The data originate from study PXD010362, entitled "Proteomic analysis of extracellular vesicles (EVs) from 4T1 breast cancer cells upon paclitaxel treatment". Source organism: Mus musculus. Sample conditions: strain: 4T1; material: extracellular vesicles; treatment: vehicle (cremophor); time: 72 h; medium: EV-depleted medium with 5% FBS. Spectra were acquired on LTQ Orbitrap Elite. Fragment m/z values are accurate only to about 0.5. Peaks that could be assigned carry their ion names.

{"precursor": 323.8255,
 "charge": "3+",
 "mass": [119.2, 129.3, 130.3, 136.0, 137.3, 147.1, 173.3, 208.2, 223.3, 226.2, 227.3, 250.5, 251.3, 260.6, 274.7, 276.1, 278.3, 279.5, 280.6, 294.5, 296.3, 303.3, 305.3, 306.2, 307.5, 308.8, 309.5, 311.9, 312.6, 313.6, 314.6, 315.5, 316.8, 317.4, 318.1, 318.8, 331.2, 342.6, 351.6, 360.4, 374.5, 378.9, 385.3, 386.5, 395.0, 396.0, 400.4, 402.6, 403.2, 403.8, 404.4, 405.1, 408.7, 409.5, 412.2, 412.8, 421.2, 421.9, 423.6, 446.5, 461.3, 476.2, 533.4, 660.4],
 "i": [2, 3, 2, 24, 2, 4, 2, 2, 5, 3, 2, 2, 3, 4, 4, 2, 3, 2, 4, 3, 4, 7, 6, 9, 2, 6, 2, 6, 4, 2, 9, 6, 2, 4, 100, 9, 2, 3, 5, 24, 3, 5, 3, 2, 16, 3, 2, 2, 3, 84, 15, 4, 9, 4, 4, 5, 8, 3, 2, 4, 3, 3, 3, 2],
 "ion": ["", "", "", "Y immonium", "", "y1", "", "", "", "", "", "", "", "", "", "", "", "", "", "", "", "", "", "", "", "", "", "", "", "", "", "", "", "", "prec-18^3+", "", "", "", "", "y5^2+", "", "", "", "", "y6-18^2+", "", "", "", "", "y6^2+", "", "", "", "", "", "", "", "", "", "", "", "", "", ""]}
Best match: YSC(cam)HFKK
Confidence: very likely, 95%
Modified residues: carbamidomethylation on C3
Molecular formula: C44H64N12O11S
Mass error: +0.9 ppm
Bonds covered: 3 of 6
Organism: Mus musculus
Observed mass: 968.455 Da
Residues whose order the peaks leave open: C3-K6